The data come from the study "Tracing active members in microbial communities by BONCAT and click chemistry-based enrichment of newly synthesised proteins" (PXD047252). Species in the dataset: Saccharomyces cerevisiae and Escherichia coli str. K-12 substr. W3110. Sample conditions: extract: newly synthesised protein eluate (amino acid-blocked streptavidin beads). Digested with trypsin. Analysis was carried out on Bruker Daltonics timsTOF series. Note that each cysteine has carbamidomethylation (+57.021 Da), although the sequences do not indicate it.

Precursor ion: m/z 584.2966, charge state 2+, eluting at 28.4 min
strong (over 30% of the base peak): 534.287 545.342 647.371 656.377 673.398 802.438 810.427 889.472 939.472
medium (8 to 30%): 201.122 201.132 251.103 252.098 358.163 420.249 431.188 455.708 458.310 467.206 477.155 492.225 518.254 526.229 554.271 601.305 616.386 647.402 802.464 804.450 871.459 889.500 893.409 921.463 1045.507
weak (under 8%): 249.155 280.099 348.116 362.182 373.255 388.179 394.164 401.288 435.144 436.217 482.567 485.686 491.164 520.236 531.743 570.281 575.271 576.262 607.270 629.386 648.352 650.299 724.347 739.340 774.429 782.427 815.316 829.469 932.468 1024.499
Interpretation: DLEYLNSSVK
Confidence: very high, 99%
PTMs: none | Bonds covered: 5 of 9 | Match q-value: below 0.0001 | From protein: Argininosuccinate synthase (argG, Q8X9M0) | Protein positions: 206-215 | Organism: Escherichia coli | Precursor neutral mass: 1166.579 Da | Stretches of unproven order: D1-L2, S7-K10
Assignments: y6 at 647.371; y7 at 810.427; y8 at 939.472; y5 at 534.287; b3 at 358.163; y8-18 at 921.463; a2 at 201.122; y4 at 420.249; internal EYLN at 520.236; internal NSSV at 388.179